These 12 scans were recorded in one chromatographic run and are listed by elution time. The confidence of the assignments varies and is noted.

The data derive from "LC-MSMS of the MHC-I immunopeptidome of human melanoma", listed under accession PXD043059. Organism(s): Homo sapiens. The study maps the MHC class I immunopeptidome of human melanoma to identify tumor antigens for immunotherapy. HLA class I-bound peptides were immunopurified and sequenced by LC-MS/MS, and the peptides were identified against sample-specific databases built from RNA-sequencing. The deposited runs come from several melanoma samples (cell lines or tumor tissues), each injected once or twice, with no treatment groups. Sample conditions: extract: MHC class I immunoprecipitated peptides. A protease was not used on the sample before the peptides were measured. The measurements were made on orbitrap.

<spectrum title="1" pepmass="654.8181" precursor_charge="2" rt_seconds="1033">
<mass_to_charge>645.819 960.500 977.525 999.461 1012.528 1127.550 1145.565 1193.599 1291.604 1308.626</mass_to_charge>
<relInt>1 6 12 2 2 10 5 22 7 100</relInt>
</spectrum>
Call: DSEPGRSGGRKY (confidence 90%)
Identified fragments:
- precursor-18^2, 645.82
- y9-17, 960.50
- y9, 977.53
- b10, 999.46
- b11, 1127.55
- y11, 1193.60
- precursor, 1308.63

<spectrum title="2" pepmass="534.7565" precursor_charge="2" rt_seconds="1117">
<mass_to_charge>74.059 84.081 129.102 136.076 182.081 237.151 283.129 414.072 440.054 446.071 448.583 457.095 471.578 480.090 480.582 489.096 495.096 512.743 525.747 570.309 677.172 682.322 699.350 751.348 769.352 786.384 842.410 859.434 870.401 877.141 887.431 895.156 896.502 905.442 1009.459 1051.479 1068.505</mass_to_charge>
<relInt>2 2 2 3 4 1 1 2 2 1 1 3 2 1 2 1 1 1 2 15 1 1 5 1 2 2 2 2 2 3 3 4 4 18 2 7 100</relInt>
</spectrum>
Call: RARADESTY (confidence 90%)
Identified fragments:
- imm T, 74.06
- imm Y, 136.08
- y1, 182.08
- y2, 283.13
- precursor-18^2, 525.75
- b5, 570.31
- b6-17, 682.32
- b6, 699.35
- b7-17, 769.35
- b7, 786.38
- a8, 859.43
- b8-17, 870.40
- b8, 887.43
- precursor, 1068.51

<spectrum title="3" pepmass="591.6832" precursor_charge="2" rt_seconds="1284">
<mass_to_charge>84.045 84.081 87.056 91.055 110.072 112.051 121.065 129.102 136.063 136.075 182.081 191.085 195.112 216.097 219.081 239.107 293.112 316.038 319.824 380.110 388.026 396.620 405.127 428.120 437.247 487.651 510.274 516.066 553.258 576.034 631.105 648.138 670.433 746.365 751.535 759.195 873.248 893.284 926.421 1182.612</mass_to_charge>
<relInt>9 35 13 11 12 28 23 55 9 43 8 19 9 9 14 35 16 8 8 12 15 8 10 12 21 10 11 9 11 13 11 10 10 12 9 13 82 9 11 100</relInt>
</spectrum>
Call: no reliable match

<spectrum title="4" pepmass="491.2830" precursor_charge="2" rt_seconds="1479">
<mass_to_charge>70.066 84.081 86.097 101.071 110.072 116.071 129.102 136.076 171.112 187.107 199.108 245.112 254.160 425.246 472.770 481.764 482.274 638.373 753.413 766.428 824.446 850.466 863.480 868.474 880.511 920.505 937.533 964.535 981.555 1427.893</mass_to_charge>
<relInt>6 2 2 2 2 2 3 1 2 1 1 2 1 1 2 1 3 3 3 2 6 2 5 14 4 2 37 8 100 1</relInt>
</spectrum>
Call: TPQGGRRPL (confidence 90%)
Identified fragments:
- imm P, 70.07
- imm L/I, 86.10
- imm Q, 101.07
- a2, 171.11
- b2, 199.11
- precursor-18^2, 482.27
- y6-17, 638.37
- b7, 753.41
- y7-17, 766.43
- b8, 850.47
- y8-17, 863.48
- y8, 880.51
- precursor, 981.56

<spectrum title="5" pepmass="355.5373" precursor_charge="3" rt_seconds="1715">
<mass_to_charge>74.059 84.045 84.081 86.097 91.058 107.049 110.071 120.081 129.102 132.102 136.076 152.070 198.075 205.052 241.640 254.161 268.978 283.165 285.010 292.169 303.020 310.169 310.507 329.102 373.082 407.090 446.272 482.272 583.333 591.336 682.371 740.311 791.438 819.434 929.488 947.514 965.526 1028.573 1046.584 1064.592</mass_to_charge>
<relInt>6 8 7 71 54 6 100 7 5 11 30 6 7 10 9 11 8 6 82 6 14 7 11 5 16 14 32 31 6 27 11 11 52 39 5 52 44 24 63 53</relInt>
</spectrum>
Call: PRLDHTRAV (confidence 85%)
Identified fragments:
- imm T, 74.06
- imm L/I, 86.10
- imm H, 110.07
- b4^2, 241.64
- b2, 254.16
- y5-18^2, 283.17
- y5^2, 292.17
- b5^2, 310.17
- y4, 446.27
- b4, 482.27
- y5, 583.33
- b8, 947.51
- precursor, 1064.59

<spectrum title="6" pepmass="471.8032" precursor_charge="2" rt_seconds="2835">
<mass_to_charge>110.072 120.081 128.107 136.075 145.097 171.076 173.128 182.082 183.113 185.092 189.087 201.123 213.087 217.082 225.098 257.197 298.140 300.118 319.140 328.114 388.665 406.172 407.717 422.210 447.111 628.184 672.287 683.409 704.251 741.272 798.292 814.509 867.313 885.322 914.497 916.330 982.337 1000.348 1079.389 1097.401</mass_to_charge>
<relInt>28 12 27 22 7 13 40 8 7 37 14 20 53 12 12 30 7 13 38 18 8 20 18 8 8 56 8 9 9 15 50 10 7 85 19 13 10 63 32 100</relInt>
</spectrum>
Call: unidentified

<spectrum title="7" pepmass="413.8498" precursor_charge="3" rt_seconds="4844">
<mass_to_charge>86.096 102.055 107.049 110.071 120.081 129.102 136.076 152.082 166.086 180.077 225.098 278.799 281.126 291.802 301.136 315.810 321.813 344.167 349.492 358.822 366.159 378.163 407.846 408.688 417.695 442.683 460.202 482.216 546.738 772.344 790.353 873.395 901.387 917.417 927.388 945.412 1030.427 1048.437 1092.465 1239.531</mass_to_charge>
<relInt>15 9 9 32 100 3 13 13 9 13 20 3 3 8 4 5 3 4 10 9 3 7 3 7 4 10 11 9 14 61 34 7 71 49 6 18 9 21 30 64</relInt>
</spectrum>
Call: unassigned

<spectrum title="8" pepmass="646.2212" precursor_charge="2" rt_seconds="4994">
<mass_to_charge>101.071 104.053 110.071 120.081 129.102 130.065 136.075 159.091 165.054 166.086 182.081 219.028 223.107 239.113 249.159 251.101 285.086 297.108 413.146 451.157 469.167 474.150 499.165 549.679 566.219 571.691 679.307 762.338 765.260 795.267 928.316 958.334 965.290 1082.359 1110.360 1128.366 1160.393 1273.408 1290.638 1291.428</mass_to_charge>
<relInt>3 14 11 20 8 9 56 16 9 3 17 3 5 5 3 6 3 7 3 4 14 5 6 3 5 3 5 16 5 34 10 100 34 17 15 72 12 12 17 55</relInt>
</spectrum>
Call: not identified

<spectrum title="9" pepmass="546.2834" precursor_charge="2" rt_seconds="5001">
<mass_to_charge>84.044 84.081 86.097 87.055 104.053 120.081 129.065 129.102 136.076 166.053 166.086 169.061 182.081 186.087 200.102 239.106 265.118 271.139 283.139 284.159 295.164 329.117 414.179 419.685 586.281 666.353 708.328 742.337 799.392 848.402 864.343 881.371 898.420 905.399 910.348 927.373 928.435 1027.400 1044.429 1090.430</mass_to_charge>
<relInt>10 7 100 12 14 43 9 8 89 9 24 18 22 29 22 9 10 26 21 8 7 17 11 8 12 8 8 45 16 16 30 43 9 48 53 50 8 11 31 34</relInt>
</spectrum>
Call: AQALPGQMLY (confidence 90%)
Identified fragments:
- imm Q-17, 84.04
- imm L/I, 86.10
- imm M, 104.05
- imm Y, 136.08
- y1, 182.08
- b2, 200.10
- b3, 271.14
- internal-PGQ, 283.14
- y2, 295.16
- internal-PGQM, 414.18
- b7, 666.35
- y6, 708.33

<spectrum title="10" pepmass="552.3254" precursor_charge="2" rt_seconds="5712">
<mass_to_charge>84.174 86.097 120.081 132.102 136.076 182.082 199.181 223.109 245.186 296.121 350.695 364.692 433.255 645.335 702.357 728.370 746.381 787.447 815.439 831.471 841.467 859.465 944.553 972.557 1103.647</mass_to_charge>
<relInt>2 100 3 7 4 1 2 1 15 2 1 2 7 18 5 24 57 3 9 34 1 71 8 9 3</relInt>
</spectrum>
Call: RYLPDTLLL (confidence 90%)
Identified fragments:
- imm L/I, 86.10
- y1, 132.10
- imm Y, 136.08
- y2, 245.19
- b6-18^2, 364.69
- b3, 433.26
- b5, 645.34
- b6-18, 728.37
- b6, 746.38
- a7, 831.47
- b7, 859.47
- a8, 944.55
- b8, 972.56
- precursor, 1103.65

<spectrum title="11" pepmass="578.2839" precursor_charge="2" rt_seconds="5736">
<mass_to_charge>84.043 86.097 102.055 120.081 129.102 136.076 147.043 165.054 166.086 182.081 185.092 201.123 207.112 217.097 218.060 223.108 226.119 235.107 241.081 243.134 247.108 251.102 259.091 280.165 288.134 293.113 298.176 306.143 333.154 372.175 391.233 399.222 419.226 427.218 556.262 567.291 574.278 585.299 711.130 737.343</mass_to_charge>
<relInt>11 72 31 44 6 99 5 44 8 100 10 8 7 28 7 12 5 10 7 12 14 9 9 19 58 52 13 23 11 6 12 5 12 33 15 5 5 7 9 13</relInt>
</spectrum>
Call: FSALPSLEEY (confidence 85%)
Identified fragments:
- imm E-18, 84.04
- imm L/I, 86.10
- imm E, 102.06
- imm F, 120.08
- imm Y, 136.08
- y1, 182.08
- internal-PS, 185.09
- internal-SL, 201.12
- a2, 207.11
- b2-18, 217.10
- b2, 235.11
- internal-EE-18, 241.08
- internal-LE, 243.13
- internal-EE, 259.09
- internal-LPS-18, 280.17
- b3-18, 288.13
- y2-18, 293.11
- internal-LPS, 298.18
- b3, 306.14
- internal-LEE, 372.18
- a4, 391.23
- b4, 419.23
- internal-PSLE, 427.22
- internal-PSLEE, 556.26
- b6-18, 585.30

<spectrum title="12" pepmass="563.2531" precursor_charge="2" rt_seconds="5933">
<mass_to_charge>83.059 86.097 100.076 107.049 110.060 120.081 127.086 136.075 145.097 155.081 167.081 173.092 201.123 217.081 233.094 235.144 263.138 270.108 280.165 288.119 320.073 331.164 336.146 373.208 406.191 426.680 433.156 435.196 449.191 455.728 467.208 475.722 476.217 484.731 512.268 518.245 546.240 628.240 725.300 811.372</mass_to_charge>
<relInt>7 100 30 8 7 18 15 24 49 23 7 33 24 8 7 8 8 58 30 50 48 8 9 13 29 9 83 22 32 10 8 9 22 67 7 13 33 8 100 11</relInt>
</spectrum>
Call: not identified